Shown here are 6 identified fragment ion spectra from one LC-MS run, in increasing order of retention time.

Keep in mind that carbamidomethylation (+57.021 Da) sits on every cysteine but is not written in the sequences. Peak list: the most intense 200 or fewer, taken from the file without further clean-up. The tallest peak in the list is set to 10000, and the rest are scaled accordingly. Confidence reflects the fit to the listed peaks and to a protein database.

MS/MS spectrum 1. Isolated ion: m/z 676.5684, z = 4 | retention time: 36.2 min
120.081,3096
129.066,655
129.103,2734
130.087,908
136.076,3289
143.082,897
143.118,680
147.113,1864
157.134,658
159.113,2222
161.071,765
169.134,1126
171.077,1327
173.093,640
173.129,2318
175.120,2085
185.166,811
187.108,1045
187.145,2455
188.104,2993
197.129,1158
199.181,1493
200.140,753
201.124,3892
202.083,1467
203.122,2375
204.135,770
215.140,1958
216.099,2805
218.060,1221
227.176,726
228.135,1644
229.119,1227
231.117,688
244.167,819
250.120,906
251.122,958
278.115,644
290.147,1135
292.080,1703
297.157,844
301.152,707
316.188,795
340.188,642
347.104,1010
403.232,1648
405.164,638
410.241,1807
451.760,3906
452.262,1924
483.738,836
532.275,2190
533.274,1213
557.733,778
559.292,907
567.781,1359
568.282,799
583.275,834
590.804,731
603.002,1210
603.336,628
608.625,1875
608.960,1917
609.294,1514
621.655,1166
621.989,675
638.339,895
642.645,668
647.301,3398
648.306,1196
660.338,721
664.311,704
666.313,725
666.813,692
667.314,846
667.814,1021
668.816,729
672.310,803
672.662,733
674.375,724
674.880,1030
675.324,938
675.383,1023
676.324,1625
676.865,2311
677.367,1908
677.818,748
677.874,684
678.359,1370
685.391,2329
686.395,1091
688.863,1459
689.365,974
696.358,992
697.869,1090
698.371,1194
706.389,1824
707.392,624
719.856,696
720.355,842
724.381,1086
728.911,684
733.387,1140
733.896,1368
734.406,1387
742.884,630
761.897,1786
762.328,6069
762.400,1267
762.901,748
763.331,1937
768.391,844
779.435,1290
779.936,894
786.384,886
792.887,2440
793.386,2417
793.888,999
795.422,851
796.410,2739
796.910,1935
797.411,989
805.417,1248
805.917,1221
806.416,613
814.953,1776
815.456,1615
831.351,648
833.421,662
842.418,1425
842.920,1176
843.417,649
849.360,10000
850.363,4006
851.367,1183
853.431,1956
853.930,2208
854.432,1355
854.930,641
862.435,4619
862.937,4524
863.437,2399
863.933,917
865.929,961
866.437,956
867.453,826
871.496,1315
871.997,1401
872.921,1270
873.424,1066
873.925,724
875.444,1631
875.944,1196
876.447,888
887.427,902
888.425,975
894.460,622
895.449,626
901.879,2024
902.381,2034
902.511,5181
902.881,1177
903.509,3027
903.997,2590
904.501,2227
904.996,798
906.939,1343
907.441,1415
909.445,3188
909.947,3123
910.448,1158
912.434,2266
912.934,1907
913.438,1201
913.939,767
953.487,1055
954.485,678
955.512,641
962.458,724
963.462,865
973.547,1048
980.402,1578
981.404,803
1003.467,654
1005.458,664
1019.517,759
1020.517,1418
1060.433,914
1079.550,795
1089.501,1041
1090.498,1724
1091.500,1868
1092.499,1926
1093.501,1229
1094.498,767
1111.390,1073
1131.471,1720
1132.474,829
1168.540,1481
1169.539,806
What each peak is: 175.12 y1, 290.15 y2, 403.23 y3, 532.28 y4, 647.30 y5, 762.33 y6, 849.36 y7, 980.40 y8, 229.12 b2, 483.74 b9^2, 1079.55 b10, 590.80 b11^2, 697.87 b13^2, 733.39 b14^2, 761.90 b15^2, 805.42 b16^2, 862.44 b17^2, 831.35 y7-H2O, 638.34 b12-H2O^2, 688.86 b13-H2O^2, 724.38 b14-H2O^2, 796.41 b16-H2O^2, 853.43 b17-H2O^2, 201.12 a2, 672.31 parent-NH3^4, 216.10 GTG internal, 316.19 TIT internal, 533.27 y4 iso1, 648.31 y5 iso1, 689.37 b13-H2O^2 iso1, 698.37 b13^2 iso1, 762.40 b15^2 iso1, 762.90 b15^2 iso2, 763.33 y6 iso1, 796.91 b16-H2O^2 iso1, 797.41 b16-H2O^2 iso2, 805.92 b16^2 iso1, 806.42 b16^2 iso2, 850.36 y7 iso1, 851.37 y7 iso2, 853.93 b17-H2O^2 iso1, 854.43 b17-H2O^2 iso2, 854.93 b17-H2O^2 iso3, 862.94 b17^2 iso1, 863.44 b17^2 iso2, 863.93 b17^2 iso3, 981.40 y8 iso1
First choice: DLGTGKEQHITITAGSNMSDDEIDR
Confidence: 99%

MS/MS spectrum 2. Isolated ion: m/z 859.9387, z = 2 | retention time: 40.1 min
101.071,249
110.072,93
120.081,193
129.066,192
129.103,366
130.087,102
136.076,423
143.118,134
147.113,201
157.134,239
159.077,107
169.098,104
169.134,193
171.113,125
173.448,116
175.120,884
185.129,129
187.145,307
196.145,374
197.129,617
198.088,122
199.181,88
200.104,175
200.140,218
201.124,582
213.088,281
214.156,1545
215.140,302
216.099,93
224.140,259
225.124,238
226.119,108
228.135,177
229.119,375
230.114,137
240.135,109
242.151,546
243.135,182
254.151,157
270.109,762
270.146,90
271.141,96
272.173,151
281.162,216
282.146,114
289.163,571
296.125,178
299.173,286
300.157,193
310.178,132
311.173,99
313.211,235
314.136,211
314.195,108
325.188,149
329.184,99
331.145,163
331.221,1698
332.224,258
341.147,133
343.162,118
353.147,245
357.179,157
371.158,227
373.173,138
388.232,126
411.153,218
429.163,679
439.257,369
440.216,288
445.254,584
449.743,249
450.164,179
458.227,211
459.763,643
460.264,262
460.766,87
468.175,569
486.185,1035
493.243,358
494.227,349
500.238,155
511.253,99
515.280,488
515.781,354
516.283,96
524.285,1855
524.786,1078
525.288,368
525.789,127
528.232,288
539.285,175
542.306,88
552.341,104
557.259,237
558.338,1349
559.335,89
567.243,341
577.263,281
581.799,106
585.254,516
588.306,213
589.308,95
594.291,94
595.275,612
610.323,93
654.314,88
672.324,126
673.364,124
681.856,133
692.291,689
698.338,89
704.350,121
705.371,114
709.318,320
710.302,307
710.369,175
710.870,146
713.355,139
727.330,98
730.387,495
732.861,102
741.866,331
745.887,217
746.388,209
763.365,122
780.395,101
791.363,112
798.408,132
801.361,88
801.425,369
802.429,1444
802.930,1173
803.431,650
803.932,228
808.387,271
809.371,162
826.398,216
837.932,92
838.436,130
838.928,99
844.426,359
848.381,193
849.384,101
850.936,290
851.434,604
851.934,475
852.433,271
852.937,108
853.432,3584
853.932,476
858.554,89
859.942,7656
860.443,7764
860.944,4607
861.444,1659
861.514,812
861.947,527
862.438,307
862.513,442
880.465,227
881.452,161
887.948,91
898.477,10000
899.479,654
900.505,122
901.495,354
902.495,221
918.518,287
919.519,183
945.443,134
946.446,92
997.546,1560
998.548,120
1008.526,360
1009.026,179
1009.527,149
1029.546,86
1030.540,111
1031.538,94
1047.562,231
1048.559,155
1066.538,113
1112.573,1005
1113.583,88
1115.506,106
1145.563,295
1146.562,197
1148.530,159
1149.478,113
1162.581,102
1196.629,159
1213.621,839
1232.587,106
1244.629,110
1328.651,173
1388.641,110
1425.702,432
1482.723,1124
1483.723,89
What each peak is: 175.12 y1, 331.22 y2, 918.52 y7, 459.76 y7^2, 1047.56 y8, 524.29 y8^2, 1162.58 y9, 581.80 y9^2, 681.86 y11^2, 710.37 y12^2, 745.89 y13^2, 802.43 y14^2, 229.12 b2, 300.16 b3, 357.18 b4, 458.23 b5, 672.32 b7, 801.36 b8, 313.21 y2-H2O, 314.20 y2-NH3, 542.31 y4-NH3, 705.37 y5-NH3, 900.51 y7-H2O, 901.50 y7-NH3, 1029.55 y8-H2O, 1030.54 y8-NH3, 515.28 y8-H2O^2, 1145.56 y9-NH3, 1244.63 y10-NH3, 282.15 b3-H2O, 440.22 b5-H2O, 539.29 b6-H2O, 654.31 b7-H2O, 201.12 a2, 329.18 a4, 850.94 parent-H2O^2, 851.43 parent-NH3^2, 859.94 parent^2, 230.11 AGT internal, 242.15 LAG internal, 373.17 GTVD internal, 588.31 PVYID internal, 136.08 immonium Y, 332.22 y2 iso1, 460.26 y7^2 iso1, 460.77 y7^2 iso2, 515.78 y8-H2O^2 iso1, 516.28 y8-H2O^2 iso2, 524.79 y8^2 iso1, 525.29 y8^2 iso2, 525.79 y8^2 iso3, 589.31 PVYID internal iso1, 710.87 y12^2 iso1, 746.39 y13^2 iso1, 802.93 y14^2 iso1, 803.43 y14^2 iso2, 803.93 y14^2 iso3, 851.93 parent-NH3^2 iso1, 852.43 parent-NH3^2 iso2, 852.94 parent-NH3^2 iso3, 860.44 parent^2 iso1, 860.94 parent^2 iso2, 861.44 parent^2 iso3, 902.50 y7-NH3 iso1, 919.52 y7 iso1, 1031.54 y8-NH3 iso1, 1048.56 y8 iso1, 1146.56 y9-NH3 iso1
First choice: DLAGTVDEPVYIDRR
Confidence: 99%

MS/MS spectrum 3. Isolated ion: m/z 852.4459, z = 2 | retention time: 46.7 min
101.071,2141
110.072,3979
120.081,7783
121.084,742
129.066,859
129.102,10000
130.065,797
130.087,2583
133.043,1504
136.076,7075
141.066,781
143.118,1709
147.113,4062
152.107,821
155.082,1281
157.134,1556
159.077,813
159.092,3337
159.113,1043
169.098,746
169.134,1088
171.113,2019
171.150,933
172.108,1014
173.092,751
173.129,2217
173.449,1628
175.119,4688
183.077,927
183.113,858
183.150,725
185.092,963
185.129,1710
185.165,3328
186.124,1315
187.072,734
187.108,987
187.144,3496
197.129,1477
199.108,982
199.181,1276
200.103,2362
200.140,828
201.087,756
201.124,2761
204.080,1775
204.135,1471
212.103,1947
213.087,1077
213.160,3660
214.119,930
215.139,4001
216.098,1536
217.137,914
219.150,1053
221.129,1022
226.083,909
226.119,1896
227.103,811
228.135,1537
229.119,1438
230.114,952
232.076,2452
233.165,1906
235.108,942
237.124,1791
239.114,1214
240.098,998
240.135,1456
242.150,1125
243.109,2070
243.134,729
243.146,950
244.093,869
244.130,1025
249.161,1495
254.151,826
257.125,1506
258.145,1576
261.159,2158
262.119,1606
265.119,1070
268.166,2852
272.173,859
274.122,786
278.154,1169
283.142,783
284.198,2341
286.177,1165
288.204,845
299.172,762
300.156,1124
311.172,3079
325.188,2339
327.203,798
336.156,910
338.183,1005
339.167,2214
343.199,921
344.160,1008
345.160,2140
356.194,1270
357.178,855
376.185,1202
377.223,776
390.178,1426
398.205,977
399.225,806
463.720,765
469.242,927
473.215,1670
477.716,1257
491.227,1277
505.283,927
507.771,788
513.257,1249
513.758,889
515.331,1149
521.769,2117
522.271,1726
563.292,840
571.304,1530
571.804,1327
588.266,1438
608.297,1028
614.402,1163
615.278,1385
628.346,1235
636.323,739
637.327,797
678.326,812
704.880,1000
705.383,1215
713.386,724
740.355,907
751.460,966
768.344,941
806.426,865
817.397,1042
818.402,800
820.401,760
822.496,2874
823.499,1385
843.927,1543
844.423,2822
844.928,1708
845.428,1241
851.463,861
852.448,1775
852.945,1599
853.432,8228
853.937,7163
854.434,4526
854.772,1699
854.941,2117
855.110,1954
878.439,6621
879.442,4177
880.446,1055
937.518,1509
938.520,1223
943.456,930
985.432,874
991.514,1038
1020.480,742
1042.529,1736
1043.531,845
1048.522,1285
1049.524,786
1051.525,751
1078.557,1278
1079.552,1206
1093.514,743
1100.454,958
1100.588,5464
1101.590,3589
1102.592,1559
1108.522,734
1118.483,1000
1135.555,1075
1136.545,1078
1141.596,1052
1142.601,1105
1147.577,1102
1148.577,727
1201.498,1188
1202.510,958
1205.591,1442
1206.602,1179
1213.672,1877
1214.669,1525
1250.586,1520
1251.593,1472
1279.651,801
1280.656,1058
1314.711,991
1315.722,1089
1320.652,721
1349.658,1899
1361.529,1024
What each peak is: 175.12 y1, 288.20 y2, 515.33 y4, 614.40 y5, 751.46 y6, 822.50 y7, 937.52 y8, 1100.59 y9, 1213.67 y10, 1314.71 y11, 262.12 b2, 390.18 b3, 491.23 b4, 713.39 y12-NH3^2, 473.22 b4-H2O, 852.45 parent^2, 325.19 QTI-H2O internal, 327.20 VNL internal, 343.20 QTI internal, 344.16 NQT internal, 101.07 immonium Q, 110.07 immonium H, 120.08 immonium F, 136.08 immonium Y, 121.08 immonium F iso1, 823.50 y7 iso1, 852.95 parent^2 iso1, 938.52 y8 iso1, 1101.59 y9 iso1, 1102.59 y9 iso2, 1214.67 y10 iso1, 1315.72 y11 iso1
First choice: FNQTIYDAHVNLLR
Confidence: 90%
Alternative assignments: FNQTLYDAHVNLLR, 10%

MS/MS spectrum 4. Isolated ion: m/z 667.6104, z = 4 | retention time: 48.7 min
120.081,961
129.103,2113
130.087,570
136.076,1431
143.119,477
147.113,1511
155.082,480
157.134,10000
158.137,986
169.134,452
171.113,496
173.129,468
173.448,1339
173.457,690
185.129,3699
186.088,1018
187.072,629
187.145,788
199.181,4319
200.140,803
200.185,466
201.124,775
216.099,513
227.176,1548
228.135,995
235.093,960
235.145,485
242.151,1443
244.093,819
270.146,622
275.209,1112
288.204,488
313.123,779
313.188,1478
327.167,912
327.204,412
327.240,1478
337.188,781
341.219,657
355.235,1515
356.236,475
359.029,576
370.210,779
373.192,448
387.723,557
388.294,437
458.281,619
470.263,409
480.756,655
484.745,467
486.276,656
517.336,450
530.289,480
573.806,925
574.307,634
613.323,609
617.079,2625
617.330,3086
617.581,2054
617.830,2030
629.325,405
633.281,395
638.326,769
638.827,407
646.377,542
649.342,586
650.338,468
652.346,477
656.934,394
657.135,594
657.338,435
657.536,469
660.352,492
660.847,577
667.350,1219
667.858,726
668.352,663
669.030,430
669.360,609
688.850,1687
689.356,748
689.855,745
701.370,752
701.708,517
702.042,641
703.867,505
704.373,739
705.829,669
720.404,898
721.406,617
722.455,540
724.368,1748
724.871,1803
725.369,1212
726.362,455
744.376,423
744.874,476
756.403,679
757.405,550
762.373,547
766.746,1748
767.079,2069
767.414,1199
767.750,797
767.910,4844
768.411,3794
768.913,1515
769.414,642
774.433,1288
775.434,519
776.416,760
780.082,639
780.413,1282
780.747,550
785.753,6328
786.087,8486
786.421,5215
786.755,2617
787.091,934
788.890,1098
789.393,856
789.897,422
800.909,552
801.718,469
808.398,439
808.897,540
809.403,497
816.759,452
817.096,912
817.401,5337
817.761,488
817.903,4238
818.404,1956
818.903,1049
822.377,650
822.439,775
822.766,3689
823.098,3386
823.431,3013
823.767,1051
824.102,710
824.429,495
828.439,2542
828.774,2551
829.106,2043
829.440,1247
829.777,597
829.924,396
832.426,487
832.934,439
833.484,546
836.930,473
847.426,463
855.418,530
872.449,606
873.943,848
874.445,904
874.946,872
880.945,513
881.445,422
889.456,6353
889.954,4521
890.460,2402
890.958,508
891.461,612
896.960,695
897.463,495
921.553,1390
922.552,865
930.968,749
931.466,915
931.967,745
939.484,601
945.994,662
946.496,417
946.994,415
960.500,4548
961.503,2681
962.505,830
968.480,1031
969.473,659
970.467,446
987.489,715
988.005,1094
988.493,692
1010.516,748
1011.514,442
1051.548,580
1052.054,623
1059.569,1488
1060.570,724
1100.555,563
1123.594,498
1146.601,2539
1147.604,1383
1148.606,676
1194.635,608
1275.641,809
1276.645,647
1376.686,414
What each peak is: 147.11 y1, 275.21 y2, 388.29 y3, 517.34 y4, 646.38 y5, 774.43 y6, 387.72 y6^2, 889.46 y7, 960.50 y8, 480.76 y8^2, 1059.57 y9, 530.29 y9^2, 1146.60 y10, 573.81 y10^2, 1275.64 y11, 638.33 y11^2, 1376.69 y12, 688.85 y12^2, 724.37 y13^2, 788.89 y14^2, 817.40 y15^2, 873.94 y16^2, 930.97 y17^2, 1051.55 y19^2, 701.37 y19^3, 766.75 y21^3, 785.75 y22^3, 828.44 y23^3, 185.13 b2, 313.19 b3, 370.21 b4, 921.55 b9, 129.10 y1-H2O, 130.09 y1-NH3, 629.33 y11-H2O^2, 808.40 y15-H2O^2, 157.13 a2, 143.12 IG-CO internal, 155.08 GP internal, 171.11 IG internal, 186.09 QG internal, 187.07 GE internal, 200.14 LN-CO internal, 216.10 DQ-CO internal, 228.14 LN internal, 242.15 LQ internal, 244.09 DQ internal, 341.22 LNI internal, 158.14 a2 iso1, 574.31 y10^2 iso1, 638.83 y11^2 iso1, 689.36 y12^2 iso1, 689.86 y12^2 iso2, 701.71 y19^3 iso1, 702.04 y19^3 iso2, 724.87 y13^2 iso1, 725.37 y13^2 iso2, 767.08 y21^3 iso1, 767.41 y21^3 iso2, 767.75 y21^3 iso3, 775.43 y6 iso1, 786.09 y22^3 iso1, 786.42 y22^3 iso2, 786.76 y22^3 iso3, 789.39 y14^2 iso1, 789.90 y14^2 iso2, 808.90 y15-H2O^2 iso1, 809.40 y15-H2O^2 iso2, 817.90 y15^2 iso1, 818.40 y15^2 iso2, 818.90 y15^2 iso3, 828.77 y23^3 iso1, 829.11 y23^3 iso2, 829.44 y23^3 iso3, 874.45 y16^2 iso1, 874.95 y16^2 iso2, 890.46 y7 iso1, 891.46 y7 iso2, 922.55 b9 iso1, 931.47 y17^2 iso1, 931.97 y17^2 iso2, 961.50 y8 iso1, 962.51 y8 iso2, 1052.05 y19^2 iso1, 1060.57 y9 iso1, 1147.60 y10 iso1, 1148.61 y10 iso2, 1276.65 y11 iso1
First choice: ALQGPVKLNIGEATESVADQEEIKK
Confidence: 99%

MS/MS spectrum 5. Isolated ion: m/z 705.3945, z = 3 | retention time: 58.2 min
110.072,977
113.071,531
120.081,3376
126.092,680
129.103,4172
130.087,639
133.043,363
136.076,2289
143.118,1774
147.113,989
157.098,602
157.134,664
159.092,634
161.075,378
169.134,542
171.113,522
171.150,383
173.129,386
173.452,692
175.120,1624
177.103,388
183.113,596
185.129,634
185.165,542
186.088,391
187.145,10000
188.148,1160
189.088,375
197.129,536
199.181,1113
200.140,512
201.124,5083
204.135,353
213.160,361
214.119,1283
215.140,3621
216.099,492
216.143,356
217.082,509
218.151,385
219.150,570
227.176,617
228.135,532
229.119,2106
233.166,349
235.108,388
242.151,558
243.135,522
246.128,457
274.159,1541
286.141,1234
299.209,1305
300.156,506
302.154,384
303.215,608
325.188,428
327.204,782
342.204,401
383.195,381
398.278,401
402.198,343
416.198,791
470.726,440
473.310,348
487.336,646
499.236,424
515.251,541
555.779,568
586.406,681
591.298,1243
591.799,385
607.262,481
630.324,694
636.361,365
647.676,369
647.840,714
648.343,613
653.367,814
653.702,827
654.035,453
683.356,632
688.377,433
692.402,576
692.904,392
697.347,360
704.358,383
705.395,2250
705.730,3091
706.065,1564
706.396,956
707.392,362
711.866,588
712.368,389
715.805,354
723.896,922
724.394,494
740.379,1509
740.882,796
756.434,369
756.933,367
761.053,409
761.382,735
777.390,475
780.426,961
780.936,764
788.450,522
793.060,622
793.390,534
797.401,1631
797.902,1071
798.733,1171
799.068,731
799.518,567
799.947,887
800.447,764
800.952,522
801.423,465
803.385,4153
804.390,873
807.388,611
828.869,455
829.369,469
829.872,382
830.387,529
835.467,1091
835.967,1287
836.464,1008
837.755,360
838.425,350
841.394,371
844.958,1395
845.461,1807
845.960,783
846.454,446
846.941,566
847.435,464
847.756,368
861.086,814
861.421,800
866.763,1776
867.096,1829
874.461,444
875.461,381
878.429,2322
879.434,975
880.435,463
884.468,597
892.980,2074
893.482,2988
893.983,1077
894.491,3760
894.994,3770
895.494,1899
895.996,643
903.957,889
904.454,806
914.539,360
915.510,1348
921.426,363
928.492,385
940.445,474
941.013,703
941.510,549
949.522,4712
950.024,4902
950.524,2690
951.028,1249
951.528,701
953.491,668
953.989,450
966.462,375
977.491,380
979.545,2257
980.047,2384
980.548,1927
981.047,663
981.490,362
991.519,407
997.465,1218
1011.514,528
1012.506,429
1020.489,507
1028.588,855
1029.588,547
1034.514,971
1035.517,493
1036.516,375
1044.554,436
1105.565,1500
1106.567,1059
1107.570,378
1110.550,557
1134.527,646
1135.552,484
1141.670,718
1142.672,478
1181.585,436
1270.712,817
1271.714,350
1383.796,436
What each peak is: 147.11 y1, 218.15 y2, 473.31 y5, 788.45 y8, 688.38 y13^2, 723.90 y14^2, 844.96 y16^2, 894.49 y17^2, 979.55 y19^2, 653.37 y19^3, 157.10 b2, 214.12 b3, 327.20 b4, 130.09 y1-NH3, 200.14 y2-H2O, 201.12 y2-NH3, 1270.71 y12-H2O, 129.10 a2, 299.21 a4, 705.40 parent^3, 300.16 IDA internal, 342.20 IVE internal, 402.20 ASKD internal, 653.70 y19^3 iso1, 654.04 y19^3 iso2, 705.73 parent^3 iso1, 706.07 parent^3 iso2, 706.40 parent^3 iso3, 724.39 y14^2 iso1, 845.46 y16^2 iso1, 845.96 y16^2 iso2, 846.45 y16^2 iso3, 894.99 y17^2 iso1, 895.49 y17^2 iso2, 896.00 y17^2 iso3, 980.05 y19^2 iso1, 980.55 y19^2 iso2, 981.05 y19^2 iso3, 1271.71 y12-H2O iso1
First choice: GVGIVEIASKDKESIDAALAK
Confidence: 90%

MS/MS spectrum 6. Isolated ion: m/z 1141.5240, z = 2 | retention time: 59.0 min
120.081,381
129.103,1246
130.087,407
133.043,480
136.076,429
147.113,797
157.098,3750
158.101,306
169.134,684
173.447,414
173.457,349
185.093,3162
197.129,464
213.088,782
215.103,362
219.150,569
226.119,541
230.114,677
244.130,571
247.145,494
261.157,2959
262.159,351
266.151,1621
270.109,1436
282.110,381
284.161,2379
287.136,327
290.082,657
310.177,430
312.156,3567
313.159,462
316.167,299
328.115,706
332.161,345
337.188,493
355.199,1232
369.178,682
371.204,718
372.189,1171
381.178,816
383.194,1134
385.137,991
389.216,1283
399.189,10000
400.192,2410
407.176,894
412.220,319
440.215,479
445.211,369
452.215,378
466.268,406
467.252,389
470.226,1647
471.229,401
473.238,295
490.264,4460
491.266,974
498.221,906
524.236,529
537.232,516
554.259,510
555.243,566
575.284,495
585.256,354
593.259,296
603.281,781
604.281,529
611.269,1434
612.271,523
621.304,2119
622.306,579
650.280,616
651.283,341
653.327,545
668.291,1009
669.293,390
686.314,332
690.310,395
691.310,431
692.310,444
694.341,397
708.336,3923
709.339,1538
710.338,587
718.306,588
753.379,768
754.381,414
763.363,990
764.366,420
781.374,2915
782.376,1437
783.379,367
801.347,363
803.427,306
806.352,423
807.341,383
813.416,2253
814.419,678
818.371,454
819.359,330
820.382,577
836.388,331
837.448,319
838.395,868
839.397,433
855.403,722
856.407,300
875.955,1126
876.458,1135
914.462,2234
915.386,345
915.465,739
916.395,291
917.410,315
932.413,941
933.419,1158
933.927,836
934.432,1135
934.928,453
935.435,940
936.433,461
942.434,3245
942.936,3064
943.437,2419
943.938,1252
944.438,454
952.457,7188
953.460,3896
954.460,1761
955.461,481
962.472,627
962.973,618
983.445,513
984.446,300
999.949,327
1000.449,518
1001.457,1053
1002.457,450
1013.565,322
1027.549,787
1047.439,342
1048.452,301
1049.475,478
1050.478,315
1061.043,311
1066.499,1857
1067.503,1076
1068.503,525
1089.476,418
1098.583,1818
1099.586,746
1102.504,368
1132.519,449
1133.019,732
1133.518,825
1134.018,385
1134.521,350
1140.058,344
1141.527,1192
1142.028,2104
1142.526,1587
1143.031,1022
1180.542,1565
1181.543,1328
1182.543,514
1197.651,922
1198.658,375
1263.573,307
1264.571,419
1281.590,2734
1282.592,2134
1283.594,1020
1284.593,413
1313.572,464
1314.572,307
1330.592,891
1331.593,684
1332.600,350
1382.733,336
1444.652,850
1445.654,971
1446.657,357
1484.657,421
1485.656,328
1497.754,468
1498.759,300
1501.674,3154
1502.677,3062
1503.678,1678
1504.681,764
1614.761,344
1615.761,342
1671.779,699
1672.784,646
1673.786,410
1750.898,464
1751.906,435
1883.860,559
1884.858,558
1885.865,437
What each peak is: 147.11 y1, 261.16 y2, 389.22 y3, 490.26 y4, 621.30 y5, 708.34 y6, 855.40 y7, 952.46 y8, 1066.50 y9, 1180.54 y10, 1281.59 y11, 1444.65 y12, 1501.67 y13, 1614.76 y14, 1671.78 y15, 836.39 y15^2, 1883.86 y17, 942.43 y17^2, 999.95 y18^2, 1049.48 y19^2, 185.09 b2, 284.16 b3, 399.19 b4, 611.27 b6, 668.29 b7, 781.37 b8, 838.40 b9, 1001.46 b10, 1102.50 b11, 1330.59 b13, 129.10 y1-H2O, 130.09 y1-NH3, 244.13 y2-NH3, 371.20 y3-H2O, 372.19 y3-NH3, 473.24 y4-NH3, 691.31 y6-NH3, 1263.57 y11-H2O, 1264.57 y11-NH3, 1484.66 y13-NH3, 266.15 b3-H2O, 381.18 b4-H2O, 593.26 b6-H2O, 650.28 b7-H2O, 763.36 b8-H2O, 820.38 b9-H2O, 983.45 b10-H2O, 1313.57 b13-NH3, 157.10 a2, 753.38 a8, 1132.52 parent-H2O^2, 1133.02 parent-NH3^2, 1141.53 parent^2, 169.13 PV-CO internal, 197.13 PV internal, 213.09 DP internal, 215.10 VD internal, 230.11 TQ internal, 270.11 PDG internal, 312.16 PVD internal, 328.12 DPD internal, 332.16 PFS internal, 383.19 PDGL internal, 385.14 DPDG internal, 440.22 PDGLG internal, 524.24 PVDPD internal, 603.28 PDGLGY internal, 692.31 PFSMTQ internal, 120.08 immonium F, 136.08 immonium Y, 158.10 a2 iso1, 262.16 y2 iso1, 313.16 PVD internal iso1, 400.19 b4 iso1, 491.27 y4 iso1, 604.28 PDGLGY internal iso1, 612.27 b6 iso1, 622.31 y5 iso1, 651.28 b7-H2O iso1, 669.29 b7 iso1, 709.34 y6 iso1, 710.34 y6 iso2, 754.38 a8 iso1, 764.37 b8-H2O iso1, 782.38 b8 iso1, 783.38 b8 iso2, 839.40 b9 iso1, 856.41 y7 iso1, 942.94 y17^2 iso1, 943.44 y17^2 iso2, 943.94 y17^2 iso3, 953.46 y8 iso1, 954.46 y8 iso2, 955.46 y8 iso3, 984.45 b10-H2O iso1, 1000.45 y18^2 iso1, 1002.46 b10 iso1, 1067.50 y9 iso1, 1068.50 y9 iso2, 1133.52 parent-NH3^2 iso1, 1134.02 parent-NH3^2 iso2, 1134.52 parent-NH3^2 iso3, 1142.03 parent^2 iso1, 1142.53 parent^2 iso2, 1143.03 parent^2 iso3, 1181.54 y10 iso1, 1182.54 y10 iso2, 1282.59 y11 iso1, 1283.59 y11 iso2, 1284.59 y11 iso3, 1314.57 b13-NH3 iso1, 1331.59 b13 iso1, 1332.60 b13 iso2, 1445.65 y12 iso1, 1446.66 y12 iso2, 1485.66 y13-NH3 iso1, 1502.68 y13 iso1, 1503.68 y13 iso2, 1504.68 y13 iso3, 1615.76 y14 iso1, 1672.78 y15 iso1, 1673.79 y15 iso2, 1884.86 y17 iso1, 1885.87 y17 iso2
First choice: SPVDPDGLGYTNNPFSMTQNK
Confidence: 99%

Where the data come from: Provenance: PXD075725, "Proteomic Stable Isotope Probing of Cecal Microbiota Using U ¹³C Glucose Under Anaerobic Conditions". Proteins extracted from anaerobic cultures, FASP trypsin digestion (30 kDa filters), desalted; 1 µg peptides on XSelect CSH C18 nanoLC, 90 min gradient, Orbitrap Fusion DDA, HCD MS2 at 30,000 resolution, 5 m/z isolation window. Sample conditions: organism: mouse cecal microbiota; treatment: 100% U-13C glucose labelling; medium: deoxygenated M9 medium with 0.3 g/L sodium thioglycolate; setting: anaerobic incubation. Proteins were proteolysed with trypsin. For these measurements the instrument was Orbitrap Fusion Lumos and fragmentation was done by HCD.